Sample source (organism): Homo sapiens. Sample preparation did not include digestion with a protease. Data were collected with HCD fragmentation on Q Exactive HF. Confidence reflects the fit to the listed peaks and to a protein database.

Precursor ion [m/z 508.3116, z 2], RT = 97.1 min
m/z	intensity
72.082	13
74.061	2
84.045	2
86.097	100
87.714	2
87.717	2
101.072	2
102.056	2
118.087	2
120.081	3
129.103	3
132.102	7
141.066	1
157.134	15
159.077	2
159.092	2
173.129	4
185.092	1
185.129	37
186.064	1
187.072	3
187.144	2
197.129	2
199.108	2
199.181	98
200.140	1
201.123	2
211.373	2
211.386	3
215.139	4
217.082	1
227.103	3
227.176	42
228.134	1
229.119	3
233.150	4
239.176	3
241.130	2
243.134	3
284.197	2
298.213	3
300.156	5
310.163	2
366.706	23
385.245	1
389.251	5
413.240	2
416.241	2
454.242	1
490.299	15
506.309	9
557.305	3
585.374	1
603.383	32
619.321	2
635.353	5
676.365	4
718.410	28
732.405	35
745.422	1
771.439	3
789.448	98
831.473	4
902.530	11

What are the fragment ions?
T immonium: 74.061
L/I immonium: 86.097
y1: 132.102
int. LA-CO: 157.134
int. AD-CO: 159.077
int. LA: 185.129
int. AD: 187.072
a2: 199.181
int. DL-CO: 201.123
y2-H2O: 215.139
b2: 227.176
int. DL: 229.119
y2: 233.150
b3: 298.213
int. LAD: 300.156
a4: 385.245
y3: 389.251
b4: 413.240
y4: 490.299
y5-H2O: 585.374
y5: 603.383
y6: 718.410
y7-H2O: 771.439
y7: 789.448
y8: 902.530

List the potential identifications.
LLADLTRTL (99%)

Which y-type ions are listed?
y1, y2, y3, y4, y5, y6, y7 and y8.